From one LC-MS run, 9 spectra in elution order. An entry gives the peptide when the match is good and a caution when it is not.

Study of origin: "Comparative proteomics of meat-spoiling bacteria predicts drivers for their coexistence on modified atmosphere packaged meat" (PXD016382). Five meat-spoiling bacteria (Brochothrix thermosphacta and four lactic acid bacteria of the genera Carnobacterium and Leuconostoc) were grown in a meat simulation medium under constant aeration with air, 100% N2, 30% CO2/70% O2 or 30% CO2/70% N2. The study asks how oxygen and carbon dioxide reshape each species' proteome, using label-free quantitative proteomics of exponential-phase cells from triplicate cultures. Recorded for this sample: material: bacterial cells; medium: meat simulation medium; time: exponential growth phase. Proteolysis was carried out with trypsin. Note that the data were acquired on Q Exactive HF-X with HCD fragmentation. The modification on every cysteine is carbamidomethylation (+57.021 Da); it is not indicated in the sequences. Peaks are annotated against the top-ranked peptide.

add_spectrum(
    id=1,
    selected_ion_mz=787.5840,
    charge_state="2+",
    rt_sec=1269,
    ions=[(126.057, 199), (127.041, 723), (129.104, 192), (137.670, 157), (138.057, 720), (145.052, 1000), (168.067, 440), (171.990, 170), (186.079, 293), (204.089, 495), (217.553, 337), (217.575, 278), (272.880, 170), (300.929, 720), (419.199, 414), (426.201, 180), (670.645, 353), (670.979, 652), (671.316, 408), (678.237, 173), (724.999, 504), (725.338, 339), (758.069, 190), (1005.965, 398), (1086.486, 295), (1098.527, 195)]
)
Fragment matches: nothing assigned
Peptide matches: unknown
Precursor neutral mass: 1573.153 Da

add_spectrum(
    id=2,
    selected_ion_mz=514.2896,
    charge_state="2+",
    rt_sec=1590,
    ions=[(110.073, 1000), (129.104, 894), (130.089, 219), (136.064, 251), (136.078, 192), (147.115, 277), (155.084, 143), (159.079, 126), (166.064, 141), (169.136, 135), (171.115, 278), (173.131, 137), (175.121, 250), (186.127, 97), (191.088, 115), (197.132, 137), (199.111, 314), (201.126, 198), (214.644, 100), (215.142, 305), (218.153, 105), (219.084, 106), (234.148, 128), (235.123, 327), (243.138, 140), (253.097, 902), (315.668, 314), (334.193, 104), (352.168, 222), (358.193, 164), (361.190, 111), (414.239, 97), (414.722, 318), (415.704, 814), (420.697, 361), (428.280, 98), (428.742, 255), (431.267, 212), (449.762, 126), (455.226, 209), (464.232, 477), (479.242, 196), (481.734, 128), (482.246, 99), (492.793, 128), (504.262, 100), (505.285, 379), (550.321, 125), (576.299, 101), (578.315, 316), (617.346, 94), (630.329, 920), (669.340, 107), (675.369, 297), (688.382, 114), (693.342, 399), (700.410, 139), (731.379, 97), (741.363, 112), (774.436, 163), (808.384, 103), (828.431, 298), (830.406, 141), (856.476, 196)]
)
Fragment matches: nothing assigned
Peptide matches: not identified
Precursor neutral mass: 1026.565 Da

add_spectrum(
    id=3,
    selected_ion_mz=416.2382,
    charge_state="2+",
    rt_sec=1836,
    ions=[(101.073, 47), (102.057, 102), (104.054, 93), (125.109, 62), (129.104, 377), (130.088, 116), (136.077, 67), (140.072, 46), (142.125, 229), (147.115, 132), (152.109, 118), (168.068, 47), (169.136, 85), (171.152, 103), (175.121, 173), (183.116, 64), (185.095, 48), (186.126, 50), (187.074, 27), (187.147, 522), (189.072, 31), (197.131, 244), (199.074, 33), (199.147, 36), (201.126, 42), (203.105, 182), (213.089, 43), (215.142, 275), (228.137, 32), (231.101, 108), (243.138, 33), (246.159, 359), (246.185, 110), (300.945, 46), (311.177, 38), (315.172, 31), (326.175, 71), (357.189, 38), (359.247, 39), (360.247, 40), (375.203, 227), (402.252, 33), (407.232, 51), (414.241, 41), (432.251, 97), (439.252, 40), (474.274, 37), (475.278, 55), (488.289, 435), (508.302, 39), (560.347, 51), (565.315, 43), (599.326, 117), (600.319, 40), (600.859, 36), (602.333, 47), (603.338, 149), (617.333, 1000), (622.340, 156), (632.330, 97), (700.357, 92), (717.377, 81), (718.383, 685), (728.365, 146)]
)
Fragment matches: 102.06 imm. E, 175.12 y1, 187.15 a2, 197.13 b2-18, 203.11 int(TE-28), 213.09 int(TE-18), 215.14 b2, 231.10 int(TE), 243.14 int(EI), 246.16 y2, 326.18 b3-18, 357.19 y3-18, 375.20 y3, 407.23 precursor-18(2+), 488.29 y4, 599.33 y5-18, 617.33 y5, 718.38 y6
Peptide matches:
1) LTEIEAR (0.98)
Modifications: none
Theoretical neutral mass: 830.4498 Da
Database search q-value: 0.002
Protein's organism: Carnobacterium divergens
Precursor neutral mass: 830.462 Da
Stretches of unproven order: none

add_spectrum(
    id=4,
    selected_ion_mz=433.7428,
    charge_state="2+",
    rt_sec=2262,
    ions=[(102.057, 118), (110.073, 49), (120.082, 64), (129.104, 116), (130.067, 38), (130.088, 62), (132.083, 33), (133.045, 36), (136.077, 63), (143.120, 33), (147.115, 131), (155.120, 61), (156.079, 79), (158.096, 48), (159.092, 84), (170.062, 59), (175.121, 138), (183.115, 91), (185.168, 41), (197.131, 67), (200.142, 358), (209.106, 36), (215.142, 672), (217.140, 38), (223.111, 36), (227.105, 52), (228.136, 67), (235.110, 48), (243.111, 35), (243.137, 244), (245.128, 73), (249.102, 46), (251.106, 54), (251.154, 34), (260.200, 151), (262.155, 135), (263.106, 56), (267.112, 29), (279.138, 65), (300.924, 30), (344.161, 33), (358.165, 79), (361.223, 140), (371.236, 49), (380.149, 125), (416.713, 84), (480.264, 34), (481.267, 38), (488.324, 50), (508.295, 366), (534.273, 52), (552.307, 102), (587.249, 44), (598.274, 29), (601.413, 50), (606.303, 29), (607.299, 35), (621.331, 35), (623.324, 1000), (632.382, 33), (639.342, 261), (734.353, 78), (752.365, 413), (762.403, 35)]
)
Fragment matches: 102.06 imm. E, 129.10 y1-18, 130.09 y1-17, 136.08 imm. Y, 147.12 y1, 200.14 a2, 228.14 b2, 260.20 y2, 371.24 y3-18, 552.31 y4, 621.33 y5-18, 639.34 y5
Peptide matches:
1) NLSYEIK (0.70)
Precursor neutral mass: 865.471 Da

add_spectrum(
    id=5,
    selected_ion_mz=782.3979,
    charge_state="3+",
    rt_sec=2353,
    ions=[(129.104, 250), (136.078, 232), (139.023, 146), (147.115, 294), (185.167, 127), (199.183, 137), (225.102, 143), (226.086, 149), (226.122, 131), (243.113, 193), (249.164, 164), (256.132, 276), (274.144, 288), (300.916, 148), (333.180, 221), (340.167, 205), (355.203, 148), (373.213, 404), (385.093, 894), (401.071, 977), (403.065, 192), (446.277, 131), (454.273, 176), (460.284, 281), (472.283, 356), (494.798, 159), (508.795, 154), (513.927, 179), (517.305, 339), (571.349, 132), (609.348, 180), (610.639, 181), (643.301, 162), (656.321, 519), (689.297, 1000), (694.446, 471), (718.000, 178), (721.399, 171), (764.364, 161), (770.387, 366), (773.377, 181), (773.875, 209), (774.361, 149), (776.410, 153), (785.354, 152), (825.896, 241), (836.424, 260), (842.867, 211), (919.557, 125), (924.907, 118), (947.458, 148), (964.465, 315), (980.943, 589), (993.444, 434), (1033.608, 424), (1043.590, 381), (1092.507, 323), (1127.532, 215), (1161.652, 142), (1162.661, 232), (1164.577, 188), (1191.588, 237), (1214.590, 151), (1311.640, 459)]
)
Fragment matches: nothing assigned
Peptide matches: unidentified
Precursor neutral mass: 2344.172 Da

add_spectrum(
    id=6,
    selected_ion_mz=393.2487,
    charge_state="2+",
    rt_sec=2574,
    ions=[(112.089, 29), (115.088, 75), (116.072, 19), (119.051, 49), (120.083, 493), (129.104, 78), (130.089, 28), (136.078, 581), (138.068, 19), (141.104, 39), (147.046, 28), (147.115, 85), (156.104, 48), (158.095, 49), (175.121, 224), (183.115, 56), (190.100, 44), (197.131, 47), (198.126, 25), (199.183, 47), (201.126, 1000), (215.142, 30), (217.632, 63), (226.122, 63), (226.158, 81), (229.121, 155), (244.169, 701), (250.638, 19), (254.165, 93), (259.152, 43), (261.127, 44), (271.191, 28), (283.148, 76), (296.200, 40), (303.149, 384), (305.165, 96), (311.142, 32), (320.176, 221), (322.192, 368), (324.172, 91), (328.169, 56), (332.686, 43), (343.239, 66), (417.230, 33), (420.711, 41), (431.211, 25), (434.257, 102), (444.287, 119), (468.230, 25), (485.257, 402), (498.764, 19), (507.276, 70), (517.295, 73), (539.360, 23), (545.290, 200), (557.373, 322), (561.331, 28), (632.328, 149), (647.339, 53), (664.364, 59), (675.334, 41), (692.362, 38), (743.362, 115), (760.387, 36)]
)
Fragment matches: 129.10 y1-18, 130.09 y1-17, 147.12 y1, 201.13 a2, 226.16 y2-18, 229.12 b2, 244.17 y2, 343.24 y3, 444.29 y4, 539.36 y5-18, 557.37 y5
Peptide matches:
1) DIITVPK (0.85)
Modifications: none
Theoretical neutral mass: 784.4695 Da
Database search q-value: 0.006
Precursor neutral mass: 784.483 Da
Stretches of unproven order: D1-I2

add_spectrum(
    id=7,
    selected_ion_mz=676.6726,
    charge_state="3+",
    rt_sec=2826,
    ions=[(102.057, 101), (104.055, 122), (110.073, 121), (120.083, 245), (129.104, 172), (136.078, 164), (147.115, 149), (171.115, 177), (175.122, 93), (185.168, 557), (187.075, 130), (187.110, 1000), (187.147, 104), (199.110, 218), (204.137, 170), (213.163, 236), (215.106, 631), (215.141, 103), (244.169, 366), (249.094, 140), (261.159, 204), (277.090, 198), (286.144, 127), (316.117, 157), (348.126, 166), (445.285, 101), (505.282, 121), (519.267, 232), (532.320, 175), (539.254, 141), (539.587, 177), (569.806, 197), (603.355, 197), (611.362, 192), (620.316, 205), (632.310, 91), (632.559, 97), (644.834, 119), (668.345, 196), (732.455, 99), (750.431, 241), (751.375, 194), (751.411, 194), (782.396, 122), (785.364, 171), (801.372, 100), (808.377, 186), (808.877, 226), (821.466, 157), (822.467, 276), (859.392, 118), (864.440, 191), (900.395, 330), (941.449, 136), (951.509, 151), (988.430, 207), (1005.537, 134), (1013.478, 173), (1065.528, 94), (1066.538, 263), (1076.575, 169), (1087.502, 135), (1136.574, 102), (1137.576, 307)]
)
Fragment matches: nothing assigned
Peptide matches: not identified
Precursor neutral mass: 2026.996 Da

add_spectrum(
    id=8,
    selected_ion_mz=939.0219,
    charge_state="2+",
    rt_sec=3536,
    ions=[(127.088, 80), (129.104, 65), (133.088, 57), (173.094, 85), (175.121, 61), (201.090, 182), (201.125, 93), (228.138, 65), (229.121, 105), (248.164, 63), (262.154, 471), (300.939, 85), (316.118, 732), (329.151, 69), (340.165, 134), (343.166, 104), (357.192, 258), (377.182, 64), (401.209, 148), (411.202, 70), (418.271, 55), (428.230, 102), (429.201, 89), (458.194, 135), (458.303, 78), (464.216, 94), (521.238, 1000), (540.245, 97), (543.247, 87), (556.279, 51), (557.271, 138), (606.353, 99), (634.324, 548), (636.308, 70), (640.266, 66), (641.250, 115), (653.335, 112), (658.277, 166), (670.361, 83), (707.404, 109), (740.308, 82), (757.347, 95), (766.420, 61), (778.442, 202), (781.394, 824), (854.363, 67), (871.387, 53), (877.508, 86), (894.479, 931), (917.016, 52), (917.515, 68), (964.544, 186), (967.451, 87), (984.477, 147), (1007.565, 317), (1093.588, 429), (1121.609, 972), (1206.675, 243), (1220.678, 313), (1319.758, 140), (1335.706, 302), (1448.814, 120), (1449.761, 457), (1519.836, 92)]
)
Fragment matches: 228.14 b2, 411.20 b4-18, 429.20 b4, 543.25 b5, 653.34 b6-18, 766.42 b7-18, 1093.59 y10, 1206.68 y11, 1448.81 y13
Peptide matches:
1) INNSNKLVNLTVTFDGK (0.50)
Precursor neutral mass: 1876.029 Da

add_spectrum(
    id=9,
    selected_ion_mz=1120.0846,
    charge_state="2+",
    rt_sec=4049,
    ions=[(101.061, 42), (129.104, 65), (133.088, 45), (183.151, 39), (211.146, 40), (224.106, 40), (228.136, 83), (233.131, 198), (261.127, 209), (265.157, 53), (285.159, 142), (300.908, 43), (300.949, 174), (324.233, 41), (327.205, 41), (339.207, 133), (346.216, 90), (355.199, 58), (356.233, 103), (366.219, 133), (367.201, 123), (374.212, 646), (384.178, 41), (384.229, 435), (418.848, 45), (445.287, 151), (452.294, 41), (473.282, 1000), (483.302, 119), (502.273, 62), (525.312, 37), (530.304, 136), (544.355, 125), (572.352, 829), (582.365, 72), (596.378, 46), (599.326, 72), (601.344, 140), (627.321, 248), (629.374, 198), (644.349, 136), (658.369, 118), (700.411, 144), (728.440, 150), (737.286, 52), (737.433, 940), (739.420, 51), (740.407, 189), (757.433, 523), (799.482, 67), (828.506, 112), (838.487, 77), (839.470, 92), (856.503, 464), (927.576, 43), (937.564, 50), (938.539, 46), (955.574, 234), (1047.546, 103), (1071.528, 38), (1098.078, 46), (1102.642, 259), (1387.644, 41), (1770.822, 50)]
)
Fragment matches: nothing assigned
Peptide matches: not identified
Precursor neutral mass: 2238.155 Da